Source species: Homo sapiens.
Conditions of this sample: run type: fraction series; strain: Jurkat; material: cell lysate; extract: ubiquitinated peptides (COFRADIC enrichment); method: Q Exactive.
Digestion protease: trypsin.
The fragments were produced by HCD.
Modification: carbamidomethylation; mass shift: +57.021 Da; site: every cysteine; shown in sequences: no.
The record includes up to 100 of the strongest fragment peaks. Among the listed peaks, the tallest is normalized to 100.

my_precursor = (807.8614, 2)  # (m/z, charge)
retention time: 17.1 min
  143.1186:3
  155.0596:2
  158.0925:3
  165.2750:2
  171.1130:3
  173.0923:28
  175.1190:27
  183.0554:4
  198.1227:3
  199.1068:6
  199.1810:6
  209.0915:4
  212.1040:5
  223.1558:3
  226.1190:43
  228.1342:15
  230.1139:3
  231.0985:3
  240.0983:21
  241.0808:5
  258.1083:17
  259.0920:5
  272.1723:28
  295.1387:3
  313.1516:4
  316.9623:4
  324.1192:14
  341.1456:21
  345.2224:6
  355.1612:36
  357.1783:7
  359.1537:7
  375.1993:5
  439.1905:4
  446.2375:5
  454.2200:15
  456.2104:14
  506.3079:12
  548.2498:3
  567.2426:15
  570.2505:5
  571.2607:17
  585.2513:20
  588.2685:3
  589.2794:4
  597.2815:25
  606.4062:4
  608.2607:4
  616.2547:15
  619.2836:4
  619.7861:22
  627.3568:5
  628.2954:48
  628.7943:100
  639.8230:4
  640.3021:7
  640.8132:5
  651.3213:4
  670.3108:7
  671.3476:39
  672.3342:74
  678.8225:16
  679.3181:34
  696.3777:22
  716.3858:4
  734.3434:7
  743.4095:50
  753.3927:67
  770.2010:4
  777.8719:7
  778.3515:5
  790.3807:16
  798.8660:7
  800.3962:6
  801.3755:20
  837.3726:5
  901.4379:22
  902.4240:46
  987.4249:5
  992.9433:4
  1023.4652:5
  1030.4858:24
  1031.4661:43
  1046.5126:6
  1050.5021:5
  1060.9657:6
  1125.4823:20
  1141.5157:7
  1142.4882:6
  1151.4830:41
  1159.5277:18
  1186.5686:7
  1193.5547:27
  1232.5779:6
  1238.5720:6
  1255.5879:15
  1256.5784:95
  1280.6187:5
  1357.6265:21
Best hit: EQTPQETEPEAAQ[+0.9840]R - 0.90
Modifications: deamidation on Q13
Molecular formula: C65H103N19O29
Precursor mass error: -5.4 ppm
Intensity explained: 53%
Bonds covered: 10 of 13
Protein match: Ras and Rab interactor-like protein (RINL, Q6ZS11)
Position in protein: 184-197
Species: Homo sapiens
Peak labels: y11 2+ (628.7943), y11 (1256.5784), y6 (672.3342), y8 (902.4240), PQ internal (226.1190), y9 (1031.4661), b10-H2O (1151.4830), PQE internal (355.1612), y12 2+ (679.3181), y1 (175.1190), y11-H2O 2+ (619.7861), y12 (1357.6265), b2-H2O (240.0983), b3-H2O (341.1456), PQETE internal (585.2513), y7 (801.3755), y10 (1159.5277), y10-H2O 2+ (571.2607), b2 (258.1083), b5-NH3 (567.2426), b4 (456.2104), b3 (359.1537), y13-H2O 2+ (734.3434), precursor-H2O 2+ (798.8660), y12-H2O 2+ (670.3108), y10-H2O (1141.5157), TP internal (199.1068), y11-H2O (1238.5720), y4 (446.2375), y3 (375.1993), b2-NH3 (241.0808), PQ-CO internal (198.1227), a2 (230.1139), y1-NH3 (158.0925), ET internal (231.0985), TP-CO internal (171.1130)